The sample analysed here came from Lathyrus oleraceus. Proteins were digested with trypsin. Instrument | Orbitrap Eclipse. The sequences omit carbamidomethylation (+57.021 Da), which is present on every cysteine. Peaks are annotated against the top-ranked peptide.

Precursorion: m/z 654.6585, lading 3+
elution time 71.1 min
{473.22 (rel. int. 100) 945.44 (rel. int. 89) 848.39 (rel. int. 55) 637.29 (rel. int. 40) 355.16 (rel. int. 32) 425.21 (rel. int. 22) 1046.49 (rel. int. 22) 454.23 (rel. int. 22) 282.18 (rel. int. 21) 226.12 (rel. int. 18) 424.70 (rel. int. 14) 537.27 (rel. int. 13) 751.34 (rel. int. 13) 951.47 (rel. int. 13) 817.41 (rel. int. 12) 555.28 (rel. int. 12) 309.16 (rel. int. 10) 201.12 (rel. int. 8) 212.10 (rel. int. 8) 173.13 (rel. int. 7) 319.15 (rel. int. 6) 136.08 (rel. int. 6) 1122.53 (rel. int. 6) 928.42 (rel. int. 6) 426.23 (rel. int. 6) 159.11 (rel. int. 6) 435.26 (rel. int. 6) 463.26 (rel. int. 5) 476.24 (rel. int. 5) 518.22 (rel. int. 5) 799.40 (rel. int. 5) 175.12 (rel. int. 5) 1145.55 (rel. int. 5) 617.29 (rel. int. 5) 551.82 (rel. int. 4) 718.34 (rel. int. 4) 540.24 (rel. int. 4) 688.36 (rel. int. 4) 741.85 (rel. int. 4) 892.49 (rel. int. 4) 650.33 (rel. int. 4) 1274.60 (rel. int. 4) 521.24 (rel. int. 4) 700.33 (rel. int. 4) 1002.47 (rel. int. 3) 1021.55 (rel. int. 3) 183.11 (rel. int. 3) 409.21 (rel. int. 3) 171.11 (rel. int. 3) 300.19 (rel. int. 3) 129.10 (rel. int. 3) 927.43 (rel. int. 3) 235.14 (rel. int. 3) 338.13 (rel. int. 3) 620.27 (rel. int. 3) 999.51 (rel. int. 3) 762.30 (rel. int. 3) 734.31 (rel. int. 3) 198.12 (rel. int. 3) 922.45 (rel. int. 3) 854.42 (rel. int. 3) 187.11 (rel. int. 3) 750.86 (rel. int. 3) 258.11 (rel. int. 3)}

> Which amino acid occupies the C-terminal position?
Arginine, i.e. R.

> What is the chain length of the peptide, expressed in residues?
Length: 17 residues.

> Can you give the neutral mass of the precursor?
M = (m/z − 1.00728) × 3 = 1960.954 Da.

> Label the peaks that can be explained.
* 175.12 = y1 +R
* 425.21 = y3 +SY
* 540.24 = y4 +D
* 637.29 = y5 +P
* 319.15 = y5++
* 751.34 = y6 +N
* 848.39 = y7 +P
* 424.70 = y7++
* 945.44 = y8 +P
* 473.22 = y8++
* 1046.49 = y9 +T
* 1145.55 = y10 +V
* 1274.60 = y11 +E
* 201.12 = b2 +IS
* 300.19 = b3 +V
* 463.26 = b4 +Y
* 688.36 = b6 +PQ
* 817.41 = b7 +E
* 620.27 = y5-NH3
* 734.31 = y6-NH3
* 927.43 = y8-H2O
* 928.42 = y8-NH3
* 741.85 = y13-NH3++
* 183.11 = b2-H2O
* 282.18 = b3-H2O
* 799.40 = b7-H2O
* 999.51 = b9-H2O
* 173.13 = a2
* 435.26 = a4
* 159.11 = int. SV-CO
* 187.11 = int. SV
* 198.12 = int. PQ-CO
* 212.10 = int. PN
* 226.12 = int. PQ
* 258.11 = int. QE
* 309.16 = int. PPN
* 355.16 = int. PQE
* 454.23 = int. PQEV
* 518.22 = int. YPQE
* 521.24 = int. PPNPD
* 555.28 = int. PQEVT
* 136.08 = immonium Y

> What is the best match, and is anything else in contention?
ISVYPQEVTPPNPDSYR
Est. probability: 99%

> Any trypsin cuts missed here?
Missed sites: 0.